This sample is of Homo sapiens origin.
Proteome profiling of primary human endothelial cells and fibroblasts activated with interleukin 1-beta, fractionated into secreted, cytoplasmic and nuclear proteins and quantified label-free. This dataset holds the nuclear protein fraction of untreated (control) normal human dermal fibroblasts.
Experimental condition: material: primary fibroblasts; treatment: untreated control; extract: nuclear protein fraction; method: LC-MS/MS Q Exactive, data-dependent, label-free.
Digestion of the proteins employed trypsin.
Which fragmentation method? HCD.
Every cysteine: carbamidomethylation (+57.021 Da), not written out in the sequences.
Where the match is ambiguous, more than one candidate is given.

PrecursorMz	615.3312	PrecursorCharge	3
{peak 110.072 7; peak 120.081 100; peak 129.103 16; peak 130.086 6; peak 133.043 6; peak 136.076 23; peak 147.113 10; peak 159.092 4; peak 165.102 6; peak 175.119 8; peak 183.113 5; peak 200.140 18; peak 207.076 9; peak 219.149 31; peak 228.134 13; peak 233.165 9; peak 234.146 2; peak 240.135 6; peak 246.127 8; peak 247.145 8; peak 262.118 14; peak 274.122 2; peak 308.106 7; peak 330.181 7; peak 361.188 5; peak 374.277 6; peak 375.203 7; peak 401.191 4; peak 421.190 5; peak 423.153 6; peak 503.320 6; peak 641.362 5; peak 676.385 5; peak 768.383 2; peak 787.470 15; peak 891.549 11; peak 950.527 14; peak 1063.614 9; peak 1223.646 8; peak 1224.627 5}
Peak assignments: 120.081 imm. F | 129.103 y1-H2O | 130.086 y1-NH3 | 133.043 imm. C(cam) | 136.076 imm. Y | 147.113 y1 | 200.140 internal-NL-CO | 219.149 a2 | 228.134 internal-NL | 246.127 internal-CL-CO | 247.145 b2 | 262.118 internal-FN | 274.122 internal-CL | 308.106 internal-FC | 361.188 b3 | 374.277 y3 | 375.203 internal-FNL | 421.190 internal-LFC | 503.320 y4 | 787.470 y7 | 950.527 y8 | 1063.614 y9 | 1223.646 y10
Candidates: {"VFNLFCLYGNIEKVK": "99%"}
Modified residues: only the fixed ones
Molecular formula: C87H134N20O22S
Calculated mass: 1842.9702 Da
Precursor error: +0.8 ppm
Share of listed intensity explained: 77%
Organism: Homo sapiens